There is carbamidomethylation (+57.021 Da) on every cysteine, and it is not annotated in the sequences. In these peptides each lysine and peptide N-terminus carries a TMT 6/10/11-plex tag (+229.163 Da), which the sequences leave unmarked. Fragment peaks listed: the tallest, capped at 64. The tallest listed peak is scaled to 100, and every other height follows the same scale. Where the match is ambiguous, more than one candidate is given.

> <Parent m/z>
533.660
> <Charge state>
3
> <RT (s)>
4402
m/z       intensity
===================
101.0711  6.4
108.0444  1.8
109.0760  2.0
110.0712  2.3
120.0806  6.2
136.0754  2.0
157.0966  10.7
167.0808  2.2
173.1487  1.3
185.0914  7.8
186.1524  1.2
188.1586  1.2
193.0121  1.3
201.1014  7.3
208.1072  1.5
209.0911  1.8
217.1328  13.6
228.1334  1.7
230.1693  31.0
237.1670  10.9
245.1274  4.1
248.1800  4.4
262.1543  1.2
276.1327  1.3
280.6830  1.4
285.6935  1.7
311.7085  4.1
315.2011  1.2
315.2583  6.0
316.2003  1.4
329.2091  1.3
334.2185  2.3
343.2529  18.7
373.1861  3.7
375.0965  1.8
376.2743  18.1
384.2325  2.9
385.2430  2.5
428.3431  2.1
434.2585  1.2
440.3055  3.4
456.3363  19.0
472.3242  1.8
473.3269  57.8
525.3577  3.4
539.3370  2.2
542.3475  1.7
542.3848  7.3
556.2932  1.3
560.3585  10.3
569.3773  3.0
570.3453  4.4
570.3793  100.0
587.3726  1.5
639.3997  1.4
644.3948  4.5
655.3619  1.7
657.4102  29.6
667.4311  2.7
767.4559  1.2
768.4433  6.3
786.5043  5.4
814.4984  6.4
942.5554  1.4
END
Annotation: Q immonium at 101.0711, F immonium at 120.0806, PS-CO internal at 157.0966, PS-H2O internal at 167.0808, PS internal at 185.0914, PF-CO internal at 217.1328, LN internal at 228.1334, tag ion at 230.1693, y2 2+ at 237.1670, PF internal at 245.1274, FQ internal at 276.1327, y3 2+ at 280.6830, a1 at 315.2583, y4 2+ at 329.2091, b1 at 343.2529, PFQ internal at 373.1861, y1 at 376.2743, y5-H2O 2+ at 384.2325, a2 at 428.3431, b2 at 456.3363, y2 at 473.3269, y3-H2O at 542.3475, a3 at 542.3848, y3 at 560.3585, b3 at 570.3793, y4-H2O at 639.3997, y4 at 657.4102, b4 at 667.4311, y5-H2O at 767.4559, y5-NH3 at 768.4433, a5 at 786.5043, b5 at 814.4984, b6 at 942.5554
Sequence: LLNPFQPSPK
Posterior probability: 99%
Modifications: only the fixed ones
Chemical formula: C70[13C]8H125N15[15N]2O18
Theoretical neutral mass: 1597.9598 Da
Intensity explained: 85%
Cleavages seen: 9 of 9
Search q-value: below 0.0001
Protein match: B-cell lymphoma/leukemia 11B (Bcl11b, Q99PV8)

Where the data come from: The sample was sourced from Mus musculus. Experimental condition: material: CD4+ T cell blasts; extract: streptavidin affinity purification; mixed: p110δ-AviTag vs control pull-down, unstimulated vs TCR-stimulated. Digestion enzyme: trypsin. The mass spectrometer used was Q Exactive Plus, with HCD as the fragmentation method.